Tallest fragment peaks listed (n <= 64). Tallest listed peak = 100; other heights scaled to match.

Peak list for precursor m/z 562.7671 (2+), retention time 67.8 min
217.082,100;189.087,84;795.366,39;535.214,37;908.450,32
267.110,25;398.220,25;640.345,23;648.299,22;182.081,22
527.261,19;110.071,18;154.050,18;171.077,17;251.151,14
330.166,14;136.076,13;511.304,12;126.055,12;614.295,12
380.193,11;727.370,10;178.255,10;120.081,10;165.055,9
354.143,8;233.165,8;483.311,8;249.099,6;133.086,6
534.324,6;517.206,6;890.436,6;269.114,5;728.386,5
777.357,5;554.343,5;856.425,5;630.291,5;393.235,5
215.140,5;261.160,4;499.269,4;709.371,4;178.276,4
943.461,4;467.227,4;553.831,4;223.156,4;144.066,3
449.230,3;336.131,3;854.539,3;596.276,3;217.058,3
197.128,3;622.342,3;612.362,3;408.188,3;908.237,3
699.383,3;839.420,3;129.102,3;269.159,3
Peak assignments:
y1 182.081
y2 269.114
y4 535.214
y5 648.299
y6 795.366
y7 908.450
b2 217.082
b3 330.166
b6 727.370
b7 856.425
b8 943.461
y4-18 517.206
y5-18 630.291
y6-18 777.357
y7-18 890.436
b6-18 709.371
a2 189.087
a6 699.383
internal LH-28 223.156
internal IF-28 233.165
internal HE-18 249.099
internal LH 251.151
internal IF 261.160
internal HE 267.110
internal HES-18 336.131
internal HES 354.143
internal LHE 380.193
internal FLH 398.220
internal LHES 467.227
internal IFLH 511.304
internal FLHE 527.261
imm(H) 110.071
imm(F) 120.081
imm(Y) 136.076
Putative peptide: SEIFLHESY [99%]
Formula: C52H73N11O17
Calculated monoisotopic mass: 1123.5186 Da
Mass error: +0.9 ppm
Cleavages seen: 7 of 8
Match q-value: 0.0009
Protein: LysM and putative peptidoglycan-binding domain-containing protein 4 (LYSMD4, Q5XG99)
Residues: 183-191
Order taken from the database: S1-E2

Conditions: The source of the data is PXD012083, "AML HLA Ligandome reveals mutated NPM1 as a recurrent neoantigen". Species sampled: Homo sapiens. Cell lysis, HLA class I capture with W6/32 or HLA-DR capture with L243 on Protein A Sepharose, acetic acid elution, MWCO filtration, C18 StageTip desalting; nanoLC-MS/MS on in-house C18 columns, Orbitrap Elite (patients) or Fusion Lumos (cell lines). The sample: clinical group: acute myeloid leukemia; extract: HLA-bound peptides (immunoprecipitation). The spectra come from peptides that were not subjected to protease digestion. Fragmentation was carried out by HCD.